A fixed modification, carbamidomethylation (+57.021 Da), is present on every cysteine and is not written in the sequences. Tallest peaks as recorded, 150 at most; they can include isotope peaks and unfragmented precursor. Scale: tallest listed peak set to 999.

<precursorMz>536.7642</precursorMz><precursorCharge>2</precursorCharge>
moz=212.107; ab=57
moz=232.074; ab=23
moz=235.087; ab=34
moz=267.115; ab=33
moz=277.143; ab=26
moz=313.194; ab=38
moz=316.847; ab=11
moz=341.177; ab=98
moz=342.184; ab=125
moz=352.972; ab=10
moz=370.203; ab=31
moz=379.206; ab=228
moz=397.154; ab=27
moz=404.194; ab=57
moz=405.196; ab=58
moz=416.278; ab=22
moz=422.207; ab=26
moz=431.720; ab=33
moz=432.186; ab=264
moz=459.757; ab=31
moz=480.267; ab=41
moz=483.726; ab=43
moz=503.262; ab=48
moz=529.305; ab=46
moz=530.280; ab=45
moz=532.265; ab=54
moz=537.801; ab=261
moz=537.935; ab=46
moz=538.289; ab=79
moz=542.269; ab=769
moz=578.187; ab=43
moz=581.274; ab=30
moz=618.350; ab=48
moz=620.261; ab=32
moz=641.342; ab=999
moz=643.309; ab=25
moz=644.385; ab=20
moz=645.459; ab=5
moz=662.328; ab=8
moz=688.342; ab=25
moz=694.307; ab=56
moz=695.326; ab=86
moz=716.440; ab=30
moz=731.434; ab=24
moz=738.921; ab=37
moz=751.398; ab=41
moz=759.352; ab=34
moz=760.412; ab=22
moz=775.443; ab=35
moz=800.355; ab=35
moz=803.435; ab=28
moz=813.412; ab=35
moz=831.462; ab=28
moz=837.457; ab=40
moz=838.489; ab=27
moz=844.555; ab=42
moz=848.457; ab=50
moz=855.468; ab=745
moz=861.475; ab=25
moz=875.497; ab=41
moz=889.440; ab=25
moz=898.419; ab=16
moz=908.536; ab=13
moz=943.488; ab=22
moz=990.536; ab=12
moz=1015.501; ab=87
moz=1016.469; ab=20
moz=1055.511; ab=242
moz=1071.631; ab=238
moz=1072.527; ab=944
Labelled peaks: 379.206 = y3, 542.269 = y4, 641.342 = y5, 855.468 = y6, 1015.501 = y7, 432.186 = b3, 898.419 = b7, 404.194 = a3, 1072.527 = precursor
Possible identities:
1) GCK(hib)VYFGR | probable
Modifications: hydroxyisobutyrylation on K3
Molecular formula: C48H73N13O13S
Monoisotopic mass: 1071.5172 Da
Precursor mass error: -3.1 ppm
Intensity explained: 59%
Bond coverage: 6 of 7
Source protein: Glycogen [starch] synthase, muscle (Gys1, Q9Z1E4)
Protein positions: 98-105
Residues the ladder does not order: F6-G7

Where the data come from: Sample: Mus musculus. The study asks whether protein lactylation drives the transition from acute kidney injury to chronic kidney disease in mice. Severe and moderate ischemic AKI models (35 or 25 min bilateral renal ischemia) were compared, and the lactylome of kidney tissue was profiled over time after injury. Proteolysis was carried out with trypsin. The mass spectrometer used for acquisition was timsTOF Pro. Multiply charged fragments may be listed at their singly charged m/z, since the data were charge-deconvoluted.